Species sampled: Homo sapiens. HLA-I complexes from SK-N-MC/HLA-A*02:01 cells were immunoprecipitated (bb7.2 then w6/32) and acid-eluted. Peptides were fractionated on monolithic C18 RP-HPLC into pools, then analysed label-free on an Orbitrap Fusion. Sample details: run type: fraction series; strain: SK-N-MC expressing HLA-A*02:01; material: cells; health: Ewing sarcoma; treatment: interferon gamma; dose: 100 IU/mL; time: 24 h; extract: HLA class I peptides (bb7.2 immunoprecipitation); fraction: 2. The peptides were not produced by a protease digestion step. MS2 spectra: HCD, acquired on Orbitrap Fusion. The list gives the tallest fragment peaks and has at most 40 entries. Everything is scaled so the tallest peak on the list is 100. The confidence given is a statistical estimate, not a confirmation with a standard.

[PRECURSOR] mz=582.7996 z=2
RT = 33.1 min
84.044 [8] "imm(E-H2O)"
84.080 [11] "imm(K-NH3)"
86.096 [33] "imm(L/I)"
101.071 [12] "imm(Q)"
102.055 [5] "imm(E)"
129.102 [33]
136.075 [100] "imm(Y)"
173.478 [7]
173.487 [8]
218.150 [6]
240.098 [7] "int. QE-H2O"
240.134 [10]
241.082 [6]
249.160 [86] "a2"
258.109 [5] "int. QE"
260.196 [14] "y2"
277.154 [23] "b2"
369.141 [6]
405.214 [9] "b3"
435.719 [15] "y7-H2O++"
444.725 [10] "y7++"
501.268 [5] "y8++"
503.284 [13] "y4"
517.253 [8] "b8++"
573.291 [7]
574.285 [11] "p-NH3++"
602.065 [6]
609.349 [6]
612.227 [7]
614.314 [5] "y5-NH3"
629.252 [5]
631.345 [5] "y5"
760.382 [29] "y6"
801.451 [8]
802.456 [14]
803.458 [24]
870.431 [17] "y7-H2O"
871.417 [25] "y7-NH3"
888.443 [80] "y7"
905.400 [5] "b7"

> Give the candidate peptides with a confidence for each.
YIQEQNEKI
Estimated probability: 99%
Close rivals: none

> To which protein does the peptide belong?
Golgin subfamily A member 7 (GOLGA7, Q7Z5G4), residues 96 to 104; number of other genes with the same peptide: 1.